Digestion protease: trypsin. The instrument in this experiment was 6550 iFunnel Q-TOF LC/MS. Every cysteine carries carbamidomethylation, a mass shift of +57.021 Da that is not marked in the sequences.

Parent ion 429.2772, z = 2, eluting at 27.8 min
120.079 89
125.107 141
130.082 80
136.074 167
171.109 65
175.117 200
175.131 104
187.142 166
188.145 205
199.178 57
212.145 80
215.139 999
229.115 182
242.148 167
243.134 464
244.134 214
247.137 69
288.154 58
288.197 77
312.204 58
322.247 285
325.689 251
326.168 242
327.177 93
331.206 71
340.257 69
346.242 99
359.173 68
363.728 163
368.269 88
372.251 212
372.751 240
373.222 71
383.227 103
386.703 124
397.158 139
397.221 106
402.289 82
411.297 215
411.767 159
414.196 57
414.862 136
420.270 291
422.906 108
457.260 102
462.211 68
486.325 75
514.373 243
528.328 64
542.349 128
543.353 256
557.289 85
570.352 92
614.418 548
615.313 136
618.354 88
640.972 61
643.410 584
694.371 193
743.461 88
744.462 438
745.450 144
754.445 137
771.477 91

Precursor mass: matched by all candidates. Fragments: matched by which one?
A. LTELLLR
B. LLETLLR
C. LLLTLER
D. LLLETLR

Option A.

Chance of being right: 0.99
Marked peaks: 175.117 = y1; 187.142 = a2; 215.139 = b2; 326.168 = b3-H2O; 340.257 = internal LLL; 363.728 = y6-H2O^2+; 420.270 = p-H2O^2+; 457.260 = b4; 514.373 = y4; 570.352 = b5; 643.410 = y5; 744.462 = y6